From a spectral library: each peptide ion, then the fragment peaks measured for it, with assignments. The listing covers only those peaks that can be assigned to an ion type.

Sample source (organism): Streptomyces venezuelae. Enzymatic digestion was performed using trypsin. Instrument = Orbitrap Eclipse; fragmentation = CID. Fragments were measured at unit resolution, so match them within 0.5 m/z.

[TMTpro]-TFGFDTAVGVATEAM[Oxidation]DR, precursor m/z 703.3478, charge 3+
437.13 11 y(3)
474.42 6 y(9)-H2O²⁺
483.40 5 y(9)²⁺
487.45 11 b(6)²⁺
508.24 29 y(4)
509.21 6 y(4) M+1
522.91 42 b(7)²⁺
532.96 9 y(10)²⁺
572.48 52 b(8)²⁺
601.00 63 b(9)²⁺
637.29 27 y(5)
638.26 7 y(5) M+1
650.60 100 b(10)²⁺
686.18 75 b(11)²⁺
727.66 10 b(12)-H2O²⁺
736.71 28 b(12)²⁺
738.37 44 y(6)
739.41 12 y(6) M+1
791.34 10 y(7)-H2O
792.24 55 b(13)-H2O²⁺
809.46 36 y(7)
810.37 12 y(7) M+1
836.75 18 b(14)²⁺
908.54 8 y(8)
965.54 29 y(9)
966.51 13 y(9) M+1
1044.67 9 b(7)
1045.64 7 b(7) M+1
1064.59 5 y(10)
1143.67 8 b(8)
1144.64 5 b(8) M+1
1200.72 5 b(9)
Estimated confidence: almost certain

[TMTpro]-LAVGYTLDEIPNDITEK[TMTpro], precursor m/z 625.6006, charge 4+
290.70 11 y(2)²⁺
341.30 33 y(3)²⁺
451.36 51 y(1)
452.39 12 y(1) M+1
455.49 50 y(5)²⁺ or b(6)²⁺
512.03 57 b(7)²⁺
569.46 19 b(8)²⁺
580.45 33 y(2)
617.56 34 y(8)²⁺ or a(4)
633.98 25 b(9)²⁺
645.46 9 b(4)
681.65 81 y(3)
682.49 24 y(3) M+1
690.62 100 b(10)²⁺
739.61 98 y(10)²⁺
796.11 37 y(11)²⁺ or b(12)²⁺
808.50 16 b(5)
844.74 9 b(13)-H2O²⁺
901.22 9 b(14)-H2O²⁺
909.85 24 y(5) or b(6)
1379.93 24 b(10)
Estimated confidence: almost certain

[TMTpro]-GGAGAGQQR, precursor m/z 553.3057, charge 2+
175.17 11 y(1)
286.20 18 y(2)-NH3
362.24 15 b(1)
419.30 10 b(2)
490.34 36 b(3)
544.53 100 precursor-H2O²⁺
547.45 16 b(4)
616.38 24 y(6)
618.43 67 b(5)
675.52 25 b(6)
687.42 12 y(7)
744.45 24 y(8)
803.53 57 b(7)
931.58 53 b(8)
932.52 11 b(8) M+1
Estimated confidence: almost certain

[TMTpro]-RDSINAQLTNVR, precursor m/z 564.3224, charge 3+
288.64 100 b(2)²⁺
489.41 45 y(4)
545.35 54 b(7)²⁺
601.98 53 b(8)²⁺
646.39 22 b(3)-NH3
709.31 72 b(10)²⁺
730.53 31 y(6)
759.15 92 b(11)²⁺
801.57 20 y(7)
915.54 15 y(8)
1115.69 41 y(10)
Estimated confidence: almost certain

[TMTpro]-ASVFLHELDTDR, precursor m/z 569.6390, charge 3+
174.99 5 y(1)
391.23 34 y(3)
443.31 83 y(7)²⁺
480.35 46 b(6)²⁺
499.86 19 y(8)²⁺
506.23 16 y(4)
544.80 100 b(7)²⁺
562.36 23 b(3)
601.40 17 b(8)²⁺ or y(5)-H2O
619.43 44 y(5)
620.40 5 y(5) M+1
658.99 53 b(9)²⁺
709.51 54 b(4) or b(10)²⁺
748.47 65 y(6)
749.42 7 y(6) M+1
767.00 40 b(11)²⁺
822.63 66 b(5)
823.58 5 b(5) M+1
885.46 41 y(7)
886.64 6 y(7) M+1
998.53 4 y(8)
Estimated confidence: almost certain